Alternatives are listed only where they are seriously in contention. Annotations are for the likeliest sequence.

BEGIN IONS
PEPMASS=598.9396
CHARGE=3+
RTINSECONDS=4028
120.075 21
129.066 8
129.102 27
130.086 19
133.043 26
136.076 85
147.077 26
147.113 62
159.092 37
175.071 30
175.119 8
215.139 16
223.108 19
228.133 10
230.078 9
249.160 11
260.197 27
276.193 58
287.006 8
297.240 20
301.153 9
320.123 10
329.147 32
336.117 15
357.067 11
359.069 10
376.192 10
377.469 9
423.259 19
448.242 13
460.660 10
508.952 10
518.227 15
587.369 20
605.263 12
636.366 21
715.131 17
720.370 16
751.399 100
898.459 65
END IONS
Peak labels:
  147.11 y1 +K
  260.20 y2 +I
  423.26 y3 +Y
  636.37 y5 +NV
  751.40 y6 +D
  898.46 y7 +F
  175.07 b2 +SS
  129.10 y1-H2O
  130.09 y1-NH3
  320.12 b3-H2O
  147.08 a2
  228.13 internal LN
  230.08 internal DN
  329.15 internal DNV
  336.12 internal YDG
  133.04 Imm-C(cam)
  136.08 Imm-Y
Best hit: SSYDGLNC(+57.02)FDNVYIK
Estimated probability: 99%
Molecular formula: C79H115N19O27S
Monoisotopic mass: 1793.7931 Da
Error: +2.2 ppm
Intensity explained: 61%
Bonds covered: 7 of 14
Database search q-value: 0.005
Protein: Merozoite surface protein P92 (PF92, Q8ID66)
Residues: 618-632
Protein's organism: Plasmodium falciparum
Measured neutral mass: 1793.797 Da

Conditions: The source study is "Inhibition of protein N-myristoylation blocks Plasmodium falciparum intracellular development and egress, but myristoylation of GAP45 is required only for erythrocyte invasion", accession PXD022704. The sample was sourced from Plasmodium falciparum 3D7. Experimental condition: strain: 3D7; material: schizont-stage parasites (saponin-lysed infected erythrocytes); treatment: vehicle (DMSO); time: 11 hours labelling, 34 to 45 hours post-invasion; medium: RPMI 1640 with Albumax II; extract: YnMyr-labelled proteins, neutravidin enriched. The digesting enzyme was trypsin. Spectra were acquired on Q Exactive.